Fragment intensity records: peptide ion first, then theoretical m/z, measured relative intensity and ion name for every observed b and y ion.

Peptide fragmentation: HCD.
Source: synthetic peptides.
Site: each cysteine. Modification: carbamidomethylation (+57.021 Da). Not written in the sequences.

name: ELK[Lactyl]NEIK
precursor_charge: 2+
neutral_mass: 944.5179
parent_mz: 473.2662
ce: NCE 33
peakList:
  147.113: 9999  # y1
  243.134: 673  # b2
  260.197: 7904  # y2
  352.203: 956  # y5^2+
  389.239: 976  # y3
  400.213: 202  # b6^2+
  408.745: 352  # y6^2+
  443.250: 574  # b3
  503.282: 5097  # y4
  557.293: 840  # b4
  703.398: 5468  # y5
  816.483: 515  # y6

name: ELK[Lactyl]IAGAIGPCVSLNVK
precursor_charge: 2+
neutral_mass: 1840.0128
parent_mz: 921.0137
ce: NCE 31
peakList:
  147.113: 7201  # y1
  243.134: 594  # b2
  246.181: 1586  # y2
  360.224: 1333  # y3
  443.250: 9999  # b3
  473.308: 2243  # y4
  556.334: 2225  # b4
  560.340: 5952  # y5
  627.371: 2069  # b5
  755.430: 3103  # b7
  973.514: 4453  # y9
  1214.656: 2245  # y12

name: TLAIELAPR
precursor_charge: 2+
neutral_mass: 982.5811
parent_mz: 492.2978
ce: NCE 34
peakList:
  175.119: 1434  # y1
  215.139: 5180  # b2
  272.172: 816  # y2
  286.176: 2055  # b3
  343.209: 862  # y3
  399.260: 257  # b4
  456.293: 2477  # y4
  585.336: 4575  # y5
  698.420: 3496  # y6
  769.457: 9999  # y7

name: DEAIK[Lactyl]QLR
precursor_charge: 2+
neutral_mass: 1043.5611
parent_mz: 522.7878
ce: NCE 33
peakList:
  175.119: 5844  # y1
  245.077: 7118  # b2
  288.203: 5156  # y2
  308.692: 789  # y4^2+
  316.114: 4677  # b3
  365.235: 485  # y5^2+
  400.753: 421  # y6^2+
  416.262: 2905  # y3
  616.378: 9999  # y4
  729.462: 5263  # y5
  800.499: 8080  # y6

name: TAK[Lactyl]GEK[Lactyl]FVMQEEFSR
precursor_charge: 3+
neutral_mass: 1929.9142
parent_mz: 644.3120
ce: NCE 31
peakList:
  173.092: 1103  # b2
  175.119: 1683  # y1
  187.108: 348  # b3^2+
  262.151: 1191  # y2
  334.156: 100  # y5^2+
  373.208: 1404  # b3
  380.198: 2871  # b6^2+
  398.185: 395  # y6^2+
  409.219: 2073  # y3
  430.230: 496  # b4
  453.732: 858  # b7^2+
  463.705: 453  # y7^2+
  538.262: 2575  # y4
  559.272: 1339  # b5
  667.305: 5546  # y5
  686.832: 43  # y10^2+
  697.337: 82  # b11^2+
  759.388: 4306  # b6
  795.363: 6430  # y6
  906.457: 2837  # b7
  926.404: 9999  # y7
  1005.525: 1172  # b8
  1025.472: 2231  # y8
  1172.541: 471  # y9
  1264.624: 43  # b10

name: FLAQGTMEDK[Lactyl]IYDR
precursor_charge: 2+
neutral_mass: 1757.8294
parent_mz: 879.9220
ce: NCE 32
peakList:
  175.119: 9999  # y1
  261.160: 6484  # b2
  290.146: 473  # y2
  332.197: 3198  # b3
  453.209: 5414  # y3
  517.277: 395  # b5
  566.293: 2170  # y4
  571.263: 189  # y8^2+
  650.298: 1474  # y10^2+
  735.353: 662  # b12^2+
  766.409: 2049  # y5
  881.436: 456  # y6
  1010.479: 3733  # y7
  1141.519: 2900  # y8
  1242.567: 1273  # y9
  1299.589: 5859  # y10
  1427.647: 2248  # y11
  1498.684: 2236  # y12

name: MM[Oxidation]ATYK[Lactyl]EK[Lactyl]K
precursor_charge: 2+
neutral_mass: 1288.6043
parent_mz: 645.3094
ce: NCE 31
peakList:
  147.113: 2262  # y1
  279.083: 4731  # b2
  338.697: 238  # y4^2+
  347.229: 3479  # y2
  350.120: 1233  # b3
  420.229: 271  # y5^2+
  451.168: 278  # b4
  470.753: 481  # y6^2+
  476.271: 2153  # y3
  579.789: 334  # y8^2+
  614.231: 101  # b5
  676.388: 1471  # y4
  839.451: 4726  # y5
  940.499: 3950  # y6
  943.390: 217  # b7
  1011.536: 9999  # y7
  1143.506: 66  # b8
  1158.571: 471  # y8

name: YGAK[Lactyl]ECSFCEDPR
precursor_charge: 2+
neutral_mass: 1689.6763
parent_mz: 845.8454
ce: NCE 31
peakList:
  175.119: 1340  # y1
  221.092: 870  # b2
  272.172: 9999  # y2
  292.129: 443  # b3
  387.199: 93  # y3
  434.679: 82  # b7^2+
  492.245: 743  # b4
  516.241: 425  # y4
  600.226: 30  # y9^2+
  621.288: 180  # b5
  700.284: 58  # y10^2+
  710.263: 73  # b11^2+

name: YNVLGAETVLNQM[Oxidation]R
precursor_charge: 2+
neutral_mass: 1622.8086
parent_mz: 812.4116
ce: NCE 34
peakList:
  175.119: 4035  # y1
  278.114: 9999  # b2
  377.182: 2785  # b3
  547.287: 476  # b5
  564.256: 698  # y4
  677.340: 801  # y5
  1006.499: 540  # y8
  1134.557: 1767  # y10
  1247.641: 622  # y11